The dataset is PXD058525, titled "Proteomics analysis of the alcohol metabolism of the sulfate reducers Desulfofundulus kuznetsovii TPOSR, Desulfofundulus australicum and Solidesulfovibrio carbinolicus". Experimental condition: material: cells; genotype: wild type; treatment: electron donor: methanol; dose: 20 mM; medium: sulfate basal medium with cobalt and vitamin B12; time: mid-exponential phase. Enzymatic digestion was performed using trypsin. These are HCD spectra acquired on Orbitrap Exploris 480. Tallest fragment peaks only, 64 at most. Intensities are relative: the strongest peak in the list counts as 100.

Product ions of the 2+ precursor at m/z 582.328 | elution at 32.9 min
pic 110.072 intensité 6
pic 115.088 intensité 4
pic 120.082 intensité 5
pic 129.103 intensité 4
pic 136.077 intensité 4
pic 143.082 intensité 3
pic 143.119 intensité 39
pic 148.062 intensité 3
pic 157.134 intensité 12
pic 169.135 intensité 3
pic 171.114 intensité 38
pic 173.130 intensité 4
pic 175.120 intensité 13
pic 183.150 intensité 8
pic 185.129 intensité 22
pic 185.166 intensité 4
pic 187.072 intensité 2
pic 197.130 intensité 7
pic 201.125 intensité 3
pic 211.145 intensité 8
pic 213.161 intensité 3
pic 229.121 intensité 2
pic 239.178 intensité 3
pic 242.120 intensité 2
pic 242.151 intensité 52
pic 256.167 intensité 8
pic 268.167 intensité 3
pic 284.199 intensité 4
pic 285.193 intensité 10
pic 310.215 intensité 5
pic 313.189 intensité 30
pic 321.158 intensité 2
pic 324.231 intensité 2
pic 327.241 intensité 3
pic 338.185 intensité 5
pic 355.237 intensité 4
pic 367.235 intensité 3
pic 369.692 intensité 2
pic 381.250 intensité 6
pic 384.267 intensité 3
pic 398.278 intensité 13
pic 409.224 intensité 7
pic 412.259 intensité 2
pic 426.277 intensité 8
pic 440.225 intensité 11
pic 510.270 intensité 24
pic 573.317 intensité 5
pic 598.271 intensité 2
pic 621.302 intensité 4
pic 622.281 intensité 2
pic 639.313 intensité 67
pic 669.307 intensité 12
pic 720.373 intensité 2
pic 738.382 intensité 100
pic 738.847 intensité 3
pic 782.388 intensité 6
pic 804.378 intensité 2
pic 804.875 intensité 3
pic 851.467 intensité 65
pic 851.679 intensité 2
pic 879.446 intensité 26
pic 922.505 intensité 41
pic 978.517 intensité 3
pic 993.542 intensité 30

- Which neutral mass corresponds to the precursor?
  1162.641 Da, calculated as (m/z − 1.00728) × 2.

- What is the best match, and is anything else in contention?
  {"GLAALVETAYR": "99%"}

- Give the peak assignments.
  175.120  y1
338.185  y2
409.224  y3
510.270  y4
639.313  y5
738.382  y6
369.692  y6 2+
851.467  y7
922.505  y8
993.542  y9
171.114  b2
242.151  b3
313.189  b4
426.277  b5
321.158  y2-NH3
621.302  y5-H2O
622.281  y5-NH3
720.373  y6-H2O
143.119  a2
285.193  a4
398.278  a5
573.317  precursor-H2O 2+
115.088  int AA-CO
143.082  int AA
157.134  int LA-CO
185.129  int LA
185.166  int LV-CO
201.125  int VE-CO
213.161  int LV
229.121  int VE
256.167  int LAA
284.199  int ALV
355.237  int AALV
136.077  Imm-Y

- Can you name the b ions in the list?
  b2, b3, b4 and b5.

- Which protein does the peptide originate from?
  Probable sensor domain-containing protein (C3Y92_08295, A0A4P6HJE7, Solidesulfovibrio carbinolicus), residues 58 to 68.

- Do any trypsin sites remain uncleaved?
  None.